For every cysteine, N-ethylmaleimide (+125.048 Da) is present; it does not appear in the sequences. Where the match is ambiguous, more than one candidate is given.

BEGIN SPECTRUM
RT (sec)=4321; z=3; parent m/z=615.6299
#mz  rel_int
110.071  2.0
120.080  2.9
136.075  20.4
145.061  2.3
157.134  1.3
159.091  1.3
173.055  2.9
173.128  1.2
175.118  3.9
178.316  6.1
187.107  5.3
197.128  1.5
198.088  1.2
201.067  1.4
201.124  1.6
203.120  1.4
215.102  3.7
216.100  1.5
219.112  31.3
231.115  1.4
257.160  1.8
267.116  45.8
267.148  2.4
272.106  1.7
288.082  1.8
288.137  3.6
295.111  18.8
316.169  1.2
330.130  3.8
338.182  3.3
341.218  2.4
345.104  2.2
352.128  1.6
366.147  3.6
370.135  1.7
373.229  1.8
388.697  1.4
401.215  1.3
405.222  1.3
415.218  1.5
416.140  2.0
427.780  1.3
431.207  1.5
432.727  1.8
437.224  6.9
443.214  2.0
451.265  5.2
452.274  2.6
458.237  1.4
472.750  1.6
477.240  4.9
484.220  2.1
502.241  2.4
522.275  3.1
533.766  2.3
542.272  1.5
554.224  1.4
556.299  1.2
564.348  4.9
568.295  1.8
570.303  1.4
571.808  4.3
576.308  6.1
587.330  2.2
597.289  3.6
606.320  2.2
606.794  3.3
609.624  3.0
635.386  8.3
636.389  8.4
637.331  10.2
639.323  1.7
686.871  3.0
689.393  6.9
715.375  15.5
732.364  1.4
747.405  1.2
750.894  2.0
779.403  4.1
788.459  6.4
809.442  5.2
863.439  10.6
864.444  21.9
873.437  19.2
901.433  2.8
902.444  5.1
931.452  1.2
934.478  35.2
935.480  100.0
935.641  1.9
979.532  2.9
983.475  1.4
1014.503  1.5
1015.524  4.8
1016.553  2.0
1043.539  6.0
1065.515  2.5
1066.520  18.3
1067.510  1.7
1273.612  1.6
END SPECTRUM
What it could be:
  DGDGAGVMVGLPHAFM[+15.9949]VR (prob. 99%)
PTMs: oxidation on M16
Elemental formula: C79H125N23O24S2
Precursor mass error: -1.7 ppm
Share of listed intensity explained: 19%
Backbone bonds with an ion: 13 of 17
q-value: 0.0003
Measured neutral mass: 1843.868 Da
Order not fixed by the main ion series: D1-G2, G10-L11, F15-V17
What each peak is:
y(1): 175.12
y(4): 568.30
y(5): 639.32
y(6)^2: 388.70
y(7): 873.44
y(7)^2: 437.22
y(9): 1043.54
y(9)^2: 522.28
y(10)^2: 571.81
y(11)^2: 637.33
y(12)^2: 686.87
y(13)^2: 715.38
y(14)^2: 750.89
y(15)^2: 779.40
b(2): 173.06
b(3): 288.08
b(4): 345.10
b(5): 416.14
y(2)-NH3: 257.16
y(7)-CH4SO: 809.44
y(7)-CH4SO^2: 405.22
y(15)-CH4SO^2: 747.41
b(7)-H2O: 554.22
a(2): 145.06
parent-H2O^3: 609.62
imm H: 110.07
imm F: 120.08

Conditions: Species in the dataset: Yarrowia lipolytica and Rhodotorula toruloides. Experimental condition: strain: IFO0880; material: cells; method: label-free data-dependent acquisition, Orbitrap Fusion Lumos. For digestion, trypsin was used. Note that fragmentation was by HCD.